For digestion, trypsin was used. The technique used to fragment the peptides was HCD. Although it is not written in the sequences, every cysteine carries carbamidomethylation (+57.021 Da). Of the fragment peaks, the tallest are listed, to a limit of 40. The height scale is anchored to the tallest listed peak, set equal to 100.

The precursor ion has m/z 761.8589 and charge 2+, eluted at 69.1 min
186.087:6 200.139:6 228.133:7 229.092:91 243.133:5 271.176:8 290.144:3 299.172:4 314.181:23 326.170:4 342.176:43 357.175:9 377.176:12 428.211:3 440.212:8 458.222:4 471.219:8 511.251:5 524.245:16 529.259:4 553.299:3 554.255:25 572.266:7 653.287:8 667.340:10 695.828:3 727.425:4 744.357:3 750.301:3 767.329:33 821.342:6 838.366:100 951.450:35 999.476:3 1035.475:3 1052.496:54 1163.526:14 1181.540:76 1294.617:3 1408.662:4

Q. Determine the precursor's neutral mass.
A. It comes to 1521.703 Da, via (m/z − 1.00728) × 2.

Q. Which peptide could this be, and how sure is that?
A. [Carbamyl]-AGGIETIANEFSDR
P(correct): 99%

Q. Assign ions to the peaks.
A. 186.087 (internal AN), 228.133 (internal GGI), 229.092 (b3), 243.133 (internal IE), 290.144 (y2), 299.172 (internal IAN), 314.181 (a4), 342.176 (b4), 357.175 (internal GGIE), 377.176 (y3), 428.211 (internal IANE), 471.219 (b5), 524.245 (y4), 554.255 (b6-H2O), 572.266 (b6), 653.287 (y5), 667.340 (b7-H2O), 695.828 (y13-H2O(2+)), 750.301 (y6-NH3), 767.329 (y6), 821.342 (y7-NH3), 838.366 (y7), 951.450 (y8), 999.476 (b10), 1035.475 (y9-NH3), 1052.496 (y9), 1163.526 (y10-H2O), 1181.540 (y10), 1294.617 (y11), 1408.662 (y13)